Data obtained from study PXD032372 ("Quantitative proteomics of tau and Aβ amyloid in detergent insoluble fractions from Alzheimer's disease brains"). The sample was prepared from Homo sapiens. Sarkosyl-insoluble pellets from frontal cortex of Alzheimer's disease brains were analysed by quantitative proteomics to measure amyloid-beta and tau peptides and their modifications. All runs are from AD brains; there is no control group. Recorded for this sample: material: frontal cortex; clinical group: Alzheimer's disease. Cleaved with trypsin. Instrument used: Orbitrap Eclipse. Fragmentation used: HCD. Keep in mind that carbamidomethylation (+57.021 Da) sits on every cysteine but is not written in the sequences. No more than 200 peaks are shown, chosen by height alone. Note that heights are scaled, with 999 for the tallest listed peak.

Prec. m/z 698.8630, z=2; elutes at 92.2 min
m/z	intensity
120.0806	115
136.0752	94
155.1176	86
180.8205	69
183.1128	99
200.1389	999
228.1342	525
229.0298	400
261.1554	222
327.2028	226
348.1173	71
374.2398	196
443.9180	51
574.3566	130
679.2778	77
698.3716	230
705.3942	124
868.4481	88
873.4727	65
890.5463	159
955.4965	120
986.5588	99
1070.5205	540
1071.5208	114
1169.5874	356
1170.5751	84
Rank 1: NLVDSYMSIINK (99%)
Calculated monoisotopic mass: 1395.7068 Da | Matched intensity: 68% | Cleavages seen: 7 of 11 | Protein match: Dynamin-3 (DNM3, Q9UQ16) | Location: 664-675
Annotation:
  136.0752 imm. Y
  200.1389 a2
  228.1342 b2
  261.1554 y2
  327.2028 b3
  374.2398 y3
  574.3566 y5
  705.3942 y6
  955.4965 y8
  1070.5205 y9
  1071.5208 y9 isotope
  1169.5874 y10